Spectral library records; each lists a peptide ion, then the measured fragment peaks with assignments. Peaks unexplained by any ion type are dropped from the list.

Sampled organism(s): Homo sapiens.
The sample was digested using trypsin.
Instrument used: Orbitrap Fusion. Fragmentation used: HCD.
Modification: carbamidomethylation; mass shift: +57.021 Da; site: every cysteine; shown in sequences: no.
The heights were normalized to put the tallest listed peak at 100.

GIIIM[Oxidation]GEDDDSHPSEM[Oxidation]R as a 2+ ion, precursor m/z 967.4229
(143.118,8.2) a2
(171.113,14.0) b2
(175.120,11.7) y1
(261.128,6.6) internal IM[Oxidation]
(284.198,65.4) b3
(322.154,12.1) y2
(397.283,14.4) b4
(431.234,11.7) internal IIM[Oxidation]G
(571.286,52.7) y5-CH4SO
(635.284,100.0) y5
(737.280,15.4) y13-CH4SO 2+
(769.278,15.8) y13 2+
(772.343,14.1) y6
(793.829,25.2) y14-CH4SO 2+
(795.374,14.3) y7-CH4SO
(825.828,20.4) y14 2+
(850.366,8.4) y15-CH4SO 2+
(859.383,23.6) y7
(882.362,12.0) y15 2+
(935.423,65.0) precursor-CH4SO 2+
(958.419,11.3) precursor-H2O 2+
(974.411,14.6) y8
(1089.427,12.7) y9
(1204.454,12.1) y10
(1235.558,14.7) b12-CH4SO
(1271.568,12.2) a12
(1281.551,9.8) b12-H2O
(1299.558,29.8) b12
(1326.525,39.7) y12-CH4SO
(1333.500,9.2) y11
(1390.529,40.2) y12
(1473.561,33.2) y13-CH4SO
(1537.573,21.7) y13
(1586.636,12.4) y14-CH4SO
(1650.642,9.0) y14
Reliability: 99%

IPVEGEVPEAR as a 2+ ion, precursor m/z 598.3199
(84.045,3.4) imm E-H2O
(86.097,37.5) imm L/I
(102.056,3.3) imm E
(169.134,46.3) internal PV-CO
(175.120,18.4) y1
(183.150,16.9) a2
(197.129,37.8) internal PV
(201.124,3.9) internal VE-CO
(211.145,27.6) b2
(229.118,3.6) internal VE
(246.157,23.2) y2
(310.213,6.1) b3
(326.173,20.2) internal PVE
(383.196,3.2) internal PVEG
(415.186,2.7) internal VEGE
(439.259,7.7) b4
(455.227,4.1) y4-NH3
(472.254,28.5) y4
(512.238,8.9) internal PVEGE
(532.780,4.1) y10-H2O 2+
(541.780,72.1) y10 2+
(571.322,20.3) y5
(589.317,4.6) precursor-H2O 2+
(589.810,10.0) precursor-NH3 2+
(611.305,8.4) internal PVEGEV
(625.325,4.2) b6
(700.366,9.6) y6
(724.392,3.4) b7
(757.387,56.7) y7
(868.417,9.3) y8-H2O
(886.430,100.0) y8
(985.499,50.2) y9
(1021.522,2.6) b10
(1082.554,15.6) y10
Reliability: 99%